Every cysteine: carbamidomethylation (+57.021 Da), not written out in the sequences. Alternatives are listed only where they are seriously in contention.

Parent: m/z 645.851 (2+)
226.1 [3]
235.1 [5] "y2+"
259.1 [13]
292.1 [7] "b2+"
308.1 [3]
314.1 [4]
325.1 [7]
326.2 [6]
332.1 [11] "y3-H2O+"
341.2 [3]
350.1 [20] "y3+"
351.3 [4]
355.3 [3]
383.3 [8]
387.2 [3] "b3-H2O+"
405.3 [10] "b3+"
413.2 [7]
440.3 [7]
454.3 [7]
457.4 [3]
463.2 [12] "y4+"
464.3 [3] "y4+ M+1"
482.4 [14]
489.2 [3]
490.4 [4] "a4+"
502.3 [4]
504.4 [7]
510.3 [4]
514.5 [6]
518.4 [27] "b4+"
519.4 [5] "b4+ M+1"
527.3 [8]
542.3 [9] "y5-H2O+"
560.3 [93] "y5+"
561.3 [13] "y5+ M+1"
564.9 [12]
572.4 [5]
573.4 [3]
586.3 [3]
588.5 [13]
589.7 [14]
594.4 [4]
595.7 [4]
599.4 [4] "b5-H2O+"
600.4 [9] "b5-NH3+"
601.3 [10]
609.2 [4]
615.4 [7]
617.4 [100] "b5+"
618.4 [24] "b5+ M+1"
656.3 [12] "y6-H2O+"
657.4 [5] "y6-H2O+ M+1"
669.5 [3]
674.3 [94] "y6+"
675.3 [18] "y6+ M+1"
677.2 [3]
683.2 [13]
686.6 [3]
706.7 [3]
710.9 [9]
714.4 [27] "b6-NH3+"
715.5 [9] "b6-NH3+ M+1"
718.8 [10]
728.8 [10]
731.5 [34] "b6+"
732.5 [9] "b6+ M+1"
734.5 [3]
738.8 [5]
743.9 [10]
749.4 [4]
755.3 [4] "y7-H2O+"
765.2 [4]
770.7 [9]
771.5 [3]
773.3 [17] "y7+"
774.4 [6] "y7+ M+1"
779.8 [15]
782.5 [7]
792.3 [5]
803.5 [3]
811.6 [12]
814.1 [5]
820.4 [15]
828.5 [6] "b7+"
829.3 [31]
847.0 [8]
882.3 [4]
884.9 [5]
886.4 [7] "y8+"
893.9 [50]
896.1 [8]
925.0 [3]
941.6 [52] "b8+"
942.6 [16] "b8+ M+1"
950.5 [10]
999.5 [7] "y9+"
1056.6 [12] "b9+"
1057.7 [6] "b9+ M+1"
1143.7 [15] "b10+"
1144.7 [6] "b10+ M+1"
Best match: YKIIVNPIN[+0.9840]SE
Assignment confidence: very high, 99%
Also possible: -
Modified residues: deamidation on N9
Molecular formula: C59H95N13O19
Calculated mass: 1289.6867 Da
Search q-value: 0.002
Observed mass: 1289.687 Da
Order not fixed by the main ion series: Y1-K2

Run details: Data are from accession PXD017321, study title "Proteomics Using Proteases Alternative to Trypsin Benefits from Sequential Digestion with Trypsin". Sample from Schizosaccharomyces pombe OY26. Recorded for this sample: strain: oy26; material: whole cell lysate; extract: in-gel digest with GluC. The digest was prepared with Glu-C. Measured on LTQ Orbitrap Elite (CID). Fragment masses are of low resolution, good to about 0.5 m/z.